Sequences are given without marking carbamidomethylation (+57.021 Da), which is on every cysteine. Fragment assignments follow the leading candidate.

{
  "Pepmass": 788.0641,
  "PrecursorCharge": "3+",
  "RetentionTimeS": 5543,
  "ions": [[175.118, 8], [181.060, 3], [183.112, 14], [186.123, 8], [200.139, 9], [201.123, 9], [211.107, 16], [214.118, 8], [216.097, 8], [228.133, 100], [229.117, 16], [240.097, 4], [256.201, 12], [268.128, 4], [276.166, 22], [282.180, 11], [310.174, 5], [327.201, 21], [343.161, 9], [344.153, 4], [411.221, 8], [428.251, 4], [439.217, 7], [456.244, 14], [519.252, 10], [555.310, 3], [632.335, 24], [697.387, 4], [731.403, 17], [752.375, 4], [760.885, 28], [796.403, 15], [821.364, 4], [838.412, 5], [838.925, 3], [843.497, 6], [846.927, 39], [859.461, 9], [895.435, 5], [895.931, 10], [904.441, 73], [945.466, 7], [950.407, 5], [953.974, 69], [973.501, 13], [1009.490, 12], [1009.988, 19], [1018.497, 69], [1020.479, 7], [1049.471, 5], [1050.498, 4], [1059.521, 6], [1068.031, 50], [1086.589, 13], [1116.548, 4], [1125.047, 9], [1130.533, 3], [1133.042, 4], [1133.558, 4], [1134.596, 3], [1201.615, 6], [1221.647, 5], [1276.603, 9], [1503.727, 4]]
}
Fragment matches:
- 175.12: y1
- 276.17: y2
- 519.25: y4
- 632.34: y5
- 731.40: y6
- 859.46: y7
- 973.50: y8
- 1086.59: y9
- 760.89: y13^2+
- 796.40: y14^2+
- 846.93: y15^2+
- 904.44: y16^2+
- 953.97: y17^2+
- 1018.50: y18^2+
- 1068.03: y19^2+
- 1125.05: y20^2+
- 228.13: b2
- 327.20: b3
- 456.24: b4
- 555.31: b5
- 1276.60: b12
- 1503.73: b14
- 752.38: y13-17^2+
- 838.41: y15-17^2+
- 895.44: y16-18^2+
- 895.93: y16-17^2+
- 945.47: y17-17^2+
- 1009.49: y18-18^2+
- 1009.99: y18-17^2+
- 1059.52: y19-17^2+
- 1116.55: y20-17^2+
- 211.11: b2-17
- 310.17: b3-17
- 439.22: b4-17
- 200.14: a2
- 428.25: a4
- 183.11: int TV-18
- 186.12: int NV-28
- 201.12: int TV
- 214.12: int NV
- 229.12: int VE
- 343.16: int NVE
Interpretation: LNVEVDTAPTVDLNQVLNETR and a sodium ion in place of a proton (+21.982 Da), position not fixed by the fragments
Assignment confidence: fairly high
From protein: Keratin, type I cuticular Ha4 (KRT34, O76011)

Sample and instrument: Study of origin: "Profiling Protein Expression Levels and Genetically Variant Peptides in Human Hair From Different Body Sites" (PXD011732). Taxon: Homo sapiens. The digesting enzyme was trypsin. Measured on Q Exactive (HCD).